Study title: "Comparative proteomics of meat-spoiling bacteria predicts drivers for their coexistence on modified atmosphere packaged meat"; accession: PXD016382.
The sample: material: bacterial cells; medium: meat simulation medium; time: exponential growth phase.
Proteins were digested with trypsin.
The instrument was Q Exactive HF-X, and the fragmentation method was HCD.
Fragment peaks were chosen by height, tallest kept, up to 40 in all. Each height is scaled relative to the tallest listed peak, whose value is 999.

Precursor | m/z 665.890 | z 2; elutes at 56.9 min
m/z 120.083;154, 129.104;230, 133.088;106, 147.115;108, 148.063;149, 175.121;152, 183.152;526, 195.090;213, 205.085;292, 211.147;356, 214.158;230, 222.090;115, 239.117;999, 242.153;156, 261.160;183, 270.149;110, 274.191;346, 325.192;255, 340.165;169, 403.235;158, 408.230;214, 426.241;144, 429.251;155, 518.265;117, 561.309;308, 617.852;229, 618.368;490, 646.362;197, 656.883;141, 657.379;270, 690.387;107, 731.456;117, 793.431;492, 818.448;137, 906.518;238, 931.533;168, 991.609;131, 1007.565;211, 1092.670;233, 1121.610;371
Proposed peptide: THTFLLPLFNK [near certain]
Mods: none
Theoretical neutral mass: 1329.7445 Da
Explained intensity: 36%
Bond coverage: 7 of 10
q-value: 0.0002
Source protein: DEAD-box ATP-dependent RNA helicase CshB (cshB, A0A2R8A1F1)
Location: 54-64
Assignments: imm F (120.083), y1-H2O (129.104), y1 (147.115), b2 (239.117), y2 (261.160), b3 (340.165), y3 (408.230), y5 (618.368), prec-H2O++ (656.883), prec-NH3++ (657.379), y6 (731.456), y8 (991.609), y9 (1092.670)